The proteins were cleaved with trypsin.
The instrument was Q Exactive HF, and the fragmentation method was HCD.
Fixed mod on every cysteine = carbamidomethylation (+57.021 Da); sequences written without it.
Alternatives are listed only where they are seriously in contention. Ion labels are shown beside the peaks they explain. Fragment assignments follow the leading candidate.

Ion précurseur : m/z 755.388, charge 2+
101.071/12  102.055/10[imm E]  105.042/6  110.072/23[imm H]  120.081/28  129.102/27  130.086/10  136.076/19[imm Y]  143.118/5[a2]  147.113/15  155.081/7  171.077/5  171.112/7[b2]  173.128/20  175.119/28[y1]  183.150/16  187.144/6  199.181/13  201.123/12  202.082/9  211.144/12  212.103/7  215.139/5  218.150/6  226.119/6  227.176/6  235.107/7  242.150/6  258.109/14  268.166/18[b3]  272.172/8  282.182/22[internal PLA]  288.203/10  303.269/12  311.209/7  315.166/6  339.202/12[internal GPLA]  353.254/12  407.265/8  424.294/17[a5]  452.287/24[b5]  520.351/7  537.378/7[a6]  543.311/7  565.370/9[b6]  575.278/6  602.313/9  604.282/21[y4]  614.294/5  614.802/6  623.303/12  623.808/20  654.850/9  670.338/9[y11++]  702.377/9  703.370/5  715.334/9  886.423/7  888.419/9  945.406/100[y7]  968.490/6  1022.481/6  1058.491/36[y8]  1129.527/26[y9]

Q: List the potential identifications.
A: LGPLALPEDHYER, 0.99

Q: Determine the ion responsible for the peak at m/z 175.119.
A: mz=175.119; ion=y1; description=the last residue (R), charge 1+